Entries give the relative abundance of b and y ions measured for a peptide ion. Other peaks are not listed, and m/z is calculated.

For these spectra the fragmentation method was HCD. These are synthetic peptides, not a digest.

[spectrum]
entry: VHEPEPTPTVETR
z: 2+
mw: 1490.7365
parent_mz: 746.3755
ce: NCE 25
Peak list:
237.135 400 b2
276.167 30 y2
366.177 969 b3
405.209 20 y3
450.743 20 y8(2+)
563.791 20 y10(2+)
592.273 80 b5
628.312 70 y11(2+)
696.841 130 y12(2+)
702.378 50 y6
790.373 10 b7
900.479 150 y8
1029.521 20 y9
1126.574 999 y10
1216.584 30 b11
1255.616 290 y11

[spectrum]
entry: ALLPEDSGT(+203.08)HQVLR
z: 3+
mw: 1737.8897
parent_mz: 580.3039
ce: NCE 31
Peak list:
175.119 60 y1
185.128 999 b2
288.203 50 y2
298.213 170 b3
387.271 40 y3
507.272 50 y7(2+)
515.330 70 y4
608.302 10 y9(2+)
652.389 80 y5
721.350 190 y11(2+)
777.892 40 y12(2+)
1013.537 60 y7
1100.569 10 y8
1215.596 20 y9

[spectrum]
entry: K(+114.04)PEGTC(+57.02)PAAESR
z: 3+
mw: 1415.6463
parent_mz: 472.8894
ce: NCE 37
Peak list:
175.119 230 y1
262.151 320 y2
315.664 90 y6(2+)
340.198 120 b2
391.194 160 y3
462.231 519 y4
469.241 90 b3
533.268 460 y5
627.310 190 b5
630.321 999 y6
787.340 190 b6